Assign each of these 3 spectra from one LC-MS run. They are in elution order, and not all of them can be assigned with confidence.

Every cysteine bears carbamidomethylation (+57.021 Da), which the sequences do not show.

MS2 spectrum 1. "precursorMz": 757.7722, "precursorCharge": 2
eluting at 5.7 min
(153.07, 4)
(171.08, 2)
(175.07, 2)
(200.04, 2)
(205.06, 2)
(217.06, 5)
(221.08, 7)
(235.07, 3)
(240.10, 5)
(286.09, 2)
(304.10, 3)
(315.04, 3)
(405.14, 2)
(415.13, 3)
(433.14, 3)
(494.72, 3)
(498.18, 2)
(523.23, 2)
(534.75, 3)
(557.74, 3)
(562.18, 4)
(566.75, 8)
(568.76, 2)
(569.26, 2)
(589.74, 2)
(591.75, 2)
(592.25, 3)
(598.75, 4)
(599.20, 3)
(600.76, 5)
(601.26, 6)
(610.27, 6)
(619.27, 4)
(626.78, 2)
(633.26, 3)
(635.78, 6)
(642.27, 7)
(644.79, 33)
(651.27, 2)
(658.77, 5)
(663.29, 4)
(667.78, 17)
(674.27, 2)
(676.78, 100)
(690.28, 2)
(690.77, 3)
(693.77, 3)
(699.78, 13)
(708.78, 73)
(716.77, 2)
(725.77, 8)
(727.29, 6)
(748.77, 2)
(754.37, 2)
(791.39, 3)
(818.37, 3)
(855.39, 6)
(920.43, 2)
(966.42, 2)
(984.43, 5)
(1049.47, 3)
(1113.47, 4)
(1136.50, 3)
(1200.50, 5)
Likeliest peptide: S(ph)M(ox)SEEKKSM(ox)GSSD - 0.99
Share of listed intensity explained: 43%
Precursor neutral mass: 1513.530 Da
Fragment matches: 217.06 -> b2-98 | 221.08 -> y2 | 304.10 -> b3-98 | 315.04 -> b2 | 433.14 -> b4-98 | 562.18 -> b5-98 | 568.76 -> y11-64^2+ | 569.26 -> y11-64^2+ iso1 | 591.75 -> y11-18^2+ | 592.25 -> y11-18^2+ iso1 | 598.75 -> b11-98^2+ | 599.20 -> y6 | 600.76 -> y11^2+ | 601.26 -> y11^2+ iso1 | 642.27 -> b12-98^2+ | 663.29 -> y7-64 | 674.27 -> y12^2+ | 690.28 -> b6-98 | 708.78 -> precursor-98^2+ | 725.77 -> precursor-64^2+ | 727.29 -> y7 | 748.77 -> precursor-18^2+ | 791.39 -> y8-64 | 818.37 -> b7-98 | 855.39 -> y8 | 920.43 -> y9-64 | 966.42 -> y9-18 | 984.43 -> y9 | 1049.47 -> y10-64 | 1113.47 -> y10 | 1136.50 -> y11-64 | 1200.50 -> y11

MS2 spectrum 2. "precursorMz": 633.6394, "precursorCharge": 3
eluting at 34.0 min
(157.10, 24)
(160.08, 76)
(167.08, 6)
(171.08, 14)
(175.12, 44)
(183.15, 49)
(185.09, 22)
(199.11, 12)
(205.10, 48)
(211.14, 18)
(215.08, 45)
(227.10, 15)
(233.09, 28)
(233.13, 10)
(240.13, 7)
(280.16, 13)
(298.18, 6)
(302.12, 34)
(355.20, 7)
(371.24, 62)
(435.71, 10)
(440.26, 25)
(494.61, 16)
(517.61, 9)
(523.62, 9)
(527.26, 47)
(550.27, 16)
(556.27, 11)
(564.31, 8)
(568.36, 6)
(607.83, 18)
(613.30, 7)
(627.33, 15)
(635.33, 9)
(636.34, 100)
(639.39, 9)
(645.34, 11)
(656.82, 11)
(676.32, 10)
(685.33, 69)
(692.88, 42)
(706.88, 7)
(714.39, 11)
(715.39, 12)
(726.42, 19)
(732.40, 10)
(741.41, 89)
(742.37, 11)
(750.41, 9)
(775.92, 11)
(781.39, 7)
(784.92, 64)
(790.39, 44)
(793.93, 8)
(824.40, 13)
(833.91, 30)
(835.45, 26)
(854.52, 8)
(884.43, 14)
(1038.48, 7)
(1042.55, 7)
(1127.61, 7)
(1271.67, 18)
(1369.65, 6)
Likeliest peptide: MTSPIGSGSEKSAKS(ph)PVR - 0.99
Share of listed intensity explained: 78%
Precursor neutral mass: 1897.896 Da
Fragment matches: 157.10 -> int. SP-28 | 167.08 -> int. SP-18 | 175.12 -> y1 | 183.15 -> int. PI-28 | 185.09 -> int. SP | 205.10 -> a2 | 211.14 -> int. PI | 215.08 -> b2-18 | 233.09 -> b2 | 280.16 -> int. SPI-18 | 298.18 -> int. SPI | 302.12 -> b3-18 | 355.20 -> int. SPIG | 371.24 -> y3 | 440.26 -> y4-98 | 527.26 -> y15^3+ | 556.27 -> y16^3+ | 564.31 -> y11-98^2+ | 568.36 -> y5-98 | 607.83 -> y12-98^2+ | 613.30 -> y11^2+ | 636.34 -> y13-98^2+ | 639.39 -> y6-98 | 656.82 -> y12^2+ | 676.32 -> y13-18^2+ | 685.33 -> y13^2+ | 692.88 -> y14-98^2+ | 726.42 -> y7-98 | 741.41 -> y15-98^2+ | 781.39 -> y15-18^2+ | 784.92 -> y16-98^2+ | 790.39 -> y15^2+ | 824.40 -> y7 | 833.91 -> y16^2+ | 835.45 -> y17-98^2+ | 854.52 -> y8-98 | 884.43 -> y17^2+ | 1127.61 -> y11-98 | 1271.67 -> y13-98 | 1369.65 -> y13

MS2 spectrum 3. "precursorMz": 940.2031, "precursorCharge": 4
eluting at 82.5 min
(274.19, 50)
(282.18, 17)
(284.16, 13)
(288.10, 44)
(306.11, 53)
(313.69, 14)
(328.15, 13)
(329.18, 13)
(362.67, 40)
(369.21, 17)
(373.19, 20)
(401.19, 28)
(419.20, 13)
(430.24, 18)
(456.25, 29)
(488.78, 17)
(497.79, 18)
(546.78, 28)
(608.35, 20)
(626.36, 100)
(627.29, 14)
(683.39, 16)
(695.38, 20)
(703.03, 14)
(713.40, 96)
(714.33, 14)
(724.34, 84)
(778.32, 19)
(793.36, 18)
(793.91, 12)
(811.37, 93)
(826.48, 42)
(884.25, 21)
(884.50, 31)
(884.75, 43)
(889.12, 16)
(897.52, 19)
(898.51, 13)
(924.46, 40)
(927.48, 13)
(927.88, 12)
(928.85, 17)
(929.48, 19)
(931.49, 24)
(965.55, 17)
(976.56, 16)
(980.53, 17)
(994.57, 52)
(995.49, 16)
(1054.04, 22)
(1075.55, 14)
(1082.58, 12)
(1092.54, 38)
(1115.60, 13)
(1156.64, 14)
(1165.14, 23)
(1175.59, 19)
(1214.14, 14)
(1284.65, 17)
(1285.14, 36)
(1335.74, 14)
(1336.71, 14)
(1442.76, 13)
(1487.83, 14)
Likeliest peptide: AM(ox)SLQCAPTEKPLSDTIKS(ph)PVVSEPAISPVSS(ph)VR - 0.45; else AM(ox)SLQCAPTEKPLS(ph)DTIKSPVVSEPAISPVSS(ph)VR - 0.10; else AM(ox)SLQCAPTEKPLSDTIKS(ph)PVVSEPAISPVS(ph)SVR - 0.10; else AM(ox)SLQCAPTEKPLSDT(ph)IKSPVVSEPAISPVSS(ph)VR - 0.05
Precursor neutral mass: 3756.783 Da
Fragment matches for the first candidate: 274.19 -> y2 | 282.18 -> int. PAI | 284.16 -> int. SPV | 288.10 -> b3-18 | 306.11 -> b3 | 313.69 -> y6-98^2+ | 328.15 -> int. PTE | 329.18 -> int. SLQ | 362.67 -> y6^2+ | 369.21 -> int. PAIS | 401.19 -> b4-18 | 419.20 -> b4 | 430.24 -> y4-98 | 456.25 -> int. PTEK | 497.79 -> y10-98^2+ | 546.78 -> y10^2+ | 626.36 -> y6-98 | 627.29 -> y5 | 713.40 -> y7-98 | 714.33 -> b7-64 | 724.34 -> y6 | 778.32 -> b7 | 793.36 -> y7-18 | 811.37 -> y7 | 826.48 -> y8-98 | 924.46 -> y8 | 994.57 -> y10-98 | 995.49 -> y9 | 1092.54 -> y10 | 1214.14 -> y23-98^2+ | 1284.65 -> b24-98^2+ | 1285.14 -> b24-98^2+ iso1

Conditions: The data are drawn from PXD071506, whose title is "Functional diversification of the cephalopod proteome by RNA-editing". The study covers Homo sapiens and Doryteuthis pealeii. Enzyme: trypsin. The fragmentation method was HCD, and the measurements were made on Orbitrap Exploris 480.